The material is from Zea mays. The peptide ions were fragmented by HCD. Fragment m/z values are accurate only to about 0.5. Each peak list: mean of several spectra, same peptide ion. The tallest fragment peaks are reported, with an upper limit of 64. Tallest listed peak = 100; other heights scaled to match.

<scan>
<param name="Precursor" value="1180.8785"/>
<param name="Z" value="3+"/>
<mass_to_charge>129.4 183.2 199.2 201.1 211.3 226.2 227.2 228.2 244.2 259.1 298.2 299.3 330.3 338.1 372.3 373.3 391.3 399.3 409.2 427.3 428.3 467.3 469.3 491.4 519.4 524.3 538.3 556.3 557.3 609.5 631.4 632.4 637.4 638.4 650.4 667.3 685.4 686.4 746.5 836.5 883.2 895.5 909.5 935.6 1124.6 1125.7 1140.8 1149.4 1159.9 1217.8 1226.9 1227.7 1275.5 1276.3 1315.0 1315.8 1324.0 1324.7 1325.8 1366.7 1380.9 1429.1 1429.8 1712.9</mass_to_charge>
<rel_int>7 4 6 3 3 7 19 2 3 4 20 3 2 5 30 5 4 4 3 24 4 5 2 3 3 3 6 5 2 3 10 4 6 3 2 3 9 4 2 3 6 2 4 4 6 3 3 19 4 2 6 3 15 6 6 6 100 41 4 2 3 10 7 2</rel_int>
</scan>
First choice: EEPEAEPLPPPVQMGEVSEEELSQYDGSDPKK (0.90)
PTMs: none; Elemental formula: C152H234N36O59S; Monoisotopic mass: 3539.6138 Da; Order taken from the database: P3-A5, P7-L8, P11-E20, E21-L22, G27-S28, P30-K32
What each peak is: y4++ at 244.2; b2+ at 259.1; b3-H2O+ at 338.1; y3+ at 372.3; y3+ M+1 at 373.3; b4-H2O+ at 467.3; y4-H2O+ at 469.3; y9++ at 519.4; b5-H2O+ at 538.3; b5+ at 556.3; b5+ M+1 at 557.3; y6+ at 631.4; y6+ M+1 at 632.4; b6-H2O+ at 667.3; b6+ at 685.4; b6+ M+1 at 686.4; y7+ at 746.5; b8+ at 895.5; y8+ at 909.5; y10+ at 1124.6; y10+ M+1 at 1125.7; y22-H2O++ at 1217.8; y22++ at 1226.9; y23++ at 1275.5; y24++ at 1324.0; y12+ at 1366.7; y26++ at 1429.1; b16-H2O+ at 1712.9